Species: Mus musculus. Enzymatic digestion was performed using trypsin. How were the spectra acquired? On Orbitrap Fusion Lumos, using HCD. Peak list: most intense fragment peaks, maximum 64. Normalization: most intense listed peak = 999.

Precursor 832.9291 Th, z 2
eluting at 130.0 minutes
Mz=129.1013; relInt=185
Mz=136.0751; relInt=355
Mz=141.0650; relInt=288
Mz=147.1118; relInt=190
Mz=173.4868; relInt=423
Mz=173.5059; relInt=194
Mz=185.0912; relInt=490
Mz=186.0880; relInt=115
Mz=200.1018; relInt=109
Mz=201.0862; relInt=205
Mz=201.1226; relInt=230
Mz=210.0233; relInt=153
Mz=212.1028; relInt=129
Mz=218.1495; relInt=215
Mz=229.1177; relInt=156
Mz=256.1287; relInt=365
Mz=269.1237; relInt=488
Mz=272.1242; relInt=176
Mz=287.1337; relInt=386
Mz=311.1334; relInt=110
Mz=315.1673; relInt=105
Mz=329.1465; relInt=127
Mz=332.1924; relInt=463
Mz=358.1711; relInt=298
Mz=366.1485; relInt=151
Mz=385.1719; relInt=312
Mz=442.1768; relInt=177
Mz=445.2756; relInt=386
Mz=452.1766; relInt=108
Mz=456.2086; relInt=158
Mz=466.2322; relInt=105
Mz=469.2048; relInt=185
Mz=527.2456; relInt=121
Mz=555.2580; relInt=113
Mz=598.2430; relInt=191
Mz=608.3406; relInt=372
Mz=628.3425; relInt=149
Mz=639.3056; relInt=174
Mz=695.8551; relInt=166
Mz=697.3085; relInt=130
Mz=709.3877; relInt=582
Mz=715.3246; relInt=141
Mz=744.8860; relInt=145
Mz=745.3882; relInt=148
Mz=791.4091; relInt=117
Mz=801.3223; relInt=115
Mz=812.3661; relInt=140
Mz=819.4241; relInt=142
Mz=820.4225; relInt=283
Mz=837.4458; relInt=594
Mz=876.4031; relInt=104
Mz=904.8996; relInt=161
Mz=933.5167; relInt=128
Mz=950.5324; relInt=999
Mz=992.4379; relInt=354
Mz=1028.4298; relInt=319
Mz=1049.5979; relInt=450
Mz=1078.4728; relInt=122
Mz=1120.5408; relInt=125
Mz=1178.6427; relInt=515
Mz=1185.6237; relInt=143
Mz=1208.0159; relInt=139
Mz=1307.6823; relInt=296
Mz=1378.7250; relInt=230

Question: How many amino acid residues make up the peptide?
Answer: 15 amino acid residues.

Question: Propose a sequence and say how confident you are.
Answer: GTQAEEVLQTYLNAK - high

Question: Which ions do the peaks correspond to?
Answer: 129.1013 (y1-H2O) | 136.0751 (imm(Y)) | 141.0650 (b2-H2O) | 147.1118 (y1) | 186.0880 (internal-NA) | 200.1018 (internal-QA) | 201.0862 (internal-AE) | 201.1226 (y2-NH3) | 218.1495 (y2) | 229.1177 (internal-EV) | 269.1237 (b3-H2O) | 287.1337 (b3) | 311.1334 (internal-QAE-H2O) | 315.1673 (y3-NH3) | 329.1465 (internal-QAE) | 332.1924 (y3) | 358.1711 (b4) | 445.2756 (y4) | 469.2048 (b5-H2O) | 598.2430 (b6-H2O) | 608.3406 (y5) | 697.3085 (b7-H2O) | 709.3877 (y6) | 715.3246 (b7) | 744.8860 (y13-H2O 2+) | 745.3882 (y13-H2O 2+ isotope) | 820.4225 (y7-NH3) | 837.4458 (y7) | 950.5324 (y8) | 1049.5979 (y9) | 1178.6427 (y10) | 1307.6823 (y11) | 1378.7250 (y12)

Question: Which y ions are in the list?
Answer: y1, y2, y3, y4, y5, y6, y7, y8, y9, y10, y11 and y12.